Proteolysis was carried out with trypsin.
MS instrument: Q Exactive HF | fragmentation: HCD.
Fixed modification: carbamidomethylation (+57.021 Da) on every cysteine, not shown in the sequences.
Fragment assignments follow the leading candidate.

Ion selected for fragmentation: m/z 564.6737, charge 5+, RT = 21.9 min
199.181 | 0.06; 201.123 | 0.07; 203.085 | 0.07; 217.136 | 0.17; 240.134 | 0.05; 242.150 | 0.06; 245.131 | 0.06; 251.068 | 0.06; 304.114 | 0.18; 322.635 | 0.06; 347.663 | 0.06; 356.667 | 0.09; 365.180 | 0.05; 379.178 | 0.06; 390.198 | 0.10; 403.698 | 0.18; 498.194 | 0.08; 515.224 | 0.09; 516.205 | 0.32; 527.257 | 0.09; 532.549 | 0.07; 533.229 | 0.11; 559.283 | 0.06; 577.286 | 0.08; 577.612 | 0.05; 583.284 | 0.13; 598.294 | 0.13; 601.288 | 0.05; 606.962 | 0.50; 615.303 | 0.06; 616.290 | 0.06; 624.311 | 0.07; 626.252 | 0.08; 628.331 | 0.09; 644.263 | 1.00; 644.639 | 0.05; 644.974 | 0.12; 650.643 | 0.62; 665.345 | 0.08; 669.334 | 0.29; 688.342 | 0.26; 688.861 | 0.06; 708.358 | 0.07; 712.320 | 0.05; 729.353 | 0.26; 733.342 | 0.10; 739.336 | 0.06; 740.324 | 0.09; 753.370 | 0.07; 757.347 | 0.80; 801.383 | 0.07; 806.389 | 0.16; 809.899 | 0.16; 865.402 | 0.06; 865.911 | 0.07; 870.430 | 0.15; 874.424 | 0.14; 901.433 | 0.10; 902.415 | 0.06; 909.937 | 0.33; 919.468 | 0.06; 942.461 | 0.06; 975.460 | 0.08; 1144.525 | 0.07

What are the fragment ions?
y3 +NEK = 390.198 | y4 +H = 527.257 | y5 +A = 598.294 | y6 +A = 669.334 | y7 +H = 806.389 | y7++ = 403.698 | y8 +L = 919.468 | y11++ +QEA = 624.311 | y14++ +NEK = 809.899 | y15++ +E = 874.424 | y15+++ = 583.284 | y16++ +A = 909.937 | y16+++ = 606.962 | y17++ +M = 975.460 | y17+++ = 650.643 | y18+++ +L = 688.342 | b4 = 516.205 | b5 +Q = 644.263 | b5++ = 322.635 | b6 +L = 757.347 | b6++ = 379.178 | b7 +L = 870.430 | y11-H2O++ = 615.303 | y14-NH3++ = 801.383 | y15-NH3++ = 865.911 | y16-NH3++ = 901.433 | b4-H2O = 498.194 | b5-H2O = 626.252 | b6-H2O = 739.336 | b6-NH3 = 740.324 | a6 = 729.353 | int(MA) = 203.085 | int(LM-CO) = 217.136 | int(QL) = 242.150 | int(LM) = 245.131 | int(RDDQ) = 515.224

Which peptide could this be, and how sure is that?
* ERDDQLLMAENEKQEALHAAHNEK (prob. 0.99)